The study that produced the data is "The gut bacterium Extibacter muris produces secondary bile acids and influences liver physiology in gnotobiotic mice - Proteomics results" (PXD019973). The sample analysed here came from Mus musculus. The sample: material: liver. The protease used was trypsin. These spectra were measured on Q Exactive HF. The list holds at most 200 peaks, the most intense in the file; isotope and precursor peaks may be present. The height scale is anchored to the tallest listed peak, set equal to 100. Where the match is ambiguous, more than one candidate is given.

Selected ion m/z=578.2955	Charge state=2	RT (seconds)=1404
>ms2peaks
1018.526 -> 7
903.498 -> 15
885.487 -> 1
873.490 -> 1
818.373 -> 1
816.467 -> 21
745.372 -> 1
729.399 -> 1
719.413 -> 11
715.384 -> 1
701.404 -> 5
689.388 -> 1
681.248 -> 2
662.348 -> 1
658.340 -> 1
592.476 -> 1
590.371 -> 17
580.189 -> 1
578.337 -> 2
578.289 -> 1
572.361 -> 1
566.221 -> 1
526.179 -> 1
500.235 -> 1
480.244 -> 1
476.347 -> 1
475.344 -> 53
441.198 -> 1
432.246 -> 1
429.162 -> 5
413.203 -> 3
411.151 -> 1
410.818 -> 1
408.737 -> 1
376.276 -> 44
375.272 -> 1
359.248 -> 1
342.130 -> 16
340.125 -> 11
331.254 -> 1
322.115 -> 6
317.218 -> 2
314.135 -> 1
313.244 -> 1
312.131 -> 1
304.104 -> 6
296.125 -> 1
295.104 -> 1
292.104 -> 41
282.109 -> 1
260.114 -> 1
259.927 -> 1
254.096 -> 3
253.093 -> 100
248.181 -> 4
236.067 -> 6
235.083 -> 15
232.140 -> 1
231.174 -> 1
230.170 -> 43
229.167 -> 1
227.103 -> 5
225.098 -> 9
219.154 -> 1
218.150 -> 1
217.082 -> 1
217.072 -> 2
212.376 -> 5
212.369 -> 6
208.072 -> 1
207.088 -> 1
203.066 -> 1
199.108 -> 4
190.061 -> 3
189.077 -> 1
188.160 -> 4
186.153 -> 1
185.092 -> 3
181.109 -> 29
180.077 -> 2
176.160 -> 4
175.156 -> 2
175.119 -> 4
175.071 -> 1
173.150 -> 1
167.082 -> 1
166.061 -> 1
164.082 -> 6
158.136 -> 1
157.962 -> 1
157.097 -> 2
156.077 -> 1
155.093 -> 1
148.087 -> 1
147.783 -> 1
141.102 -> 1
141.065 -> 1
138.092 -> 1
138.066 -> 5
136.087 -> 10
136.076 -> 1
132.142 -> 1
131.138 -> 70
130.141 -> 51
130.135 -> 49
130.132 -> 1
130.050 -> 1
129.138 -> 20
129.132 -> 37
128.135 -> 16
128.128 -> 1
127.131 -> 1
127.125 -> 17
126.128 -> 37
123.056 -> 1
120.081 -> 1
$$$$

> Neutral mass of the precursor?
Using (m/z − 1.00728) × 2, the mass is 1154.576 Da.

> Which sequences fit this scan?
HDSPEDVK(tmt)
How sure: high
Alternative assignments: -

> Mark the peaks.
b(2) = 253.093; reporter ion = 131.138; y(2) = 475.344; reporter ion = 130.141; reporter ion = 130.135; y(1) = 376.276; tag ion = 230.170; reporter ion = 129.132; reporter ion = 126.128; y(5) = 816.467; reporter ion = 129.138; y(3) = 590.371; reporter ion = 127.125; int. PED = 342.130; reporter ion = 128.135; b(2)-H2O = 235.083; y(6) = 903.498; y(4) = 719.413; b(3) = 340.125; a(2) = 225.098; y(7) = 1018.526; b(3)-H2O = 322.115; int. PE = 227.103; y(4)-H2O = 701.404; int. DSPE = 429.162; int. PE-CO = 199.108; int. SP = 185.092; b(2) isotope = 254.096; int. SP-CO = 157.097; b(6) = 681.248; int. DS = 203.066; reporter ion = 128.128; reporter ion = 130.132; y(2) isotope = 476.347; y(3)-H2O = 572.361; int. SP-H2O = 167.082; int. SPE = 314.135; y(5)++ = 408.737; int. SPE-H2O = 296.125; y(6)-H2O = 885.487; tag ion isotope = 231.174; int. DS-CO = 175.071; int. PEDV = 441.198; b(5) = 566.221; reporter ion = 127.131; a(3) = 312.131; y(1)-NH3 = 359.248; reporter ion isotope = 132.142

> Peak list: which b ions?
b2, b3, b5 and b6.

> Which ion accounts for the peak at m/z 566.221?
It is b(5) at m/z 566.221: the first 5 residues (HDSPE), charge 1+.

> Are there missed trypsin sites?
None present.

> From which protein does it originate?
Stress-induced-phosphoprotein 1 (Stip1, Q60864), residues 479 to 486.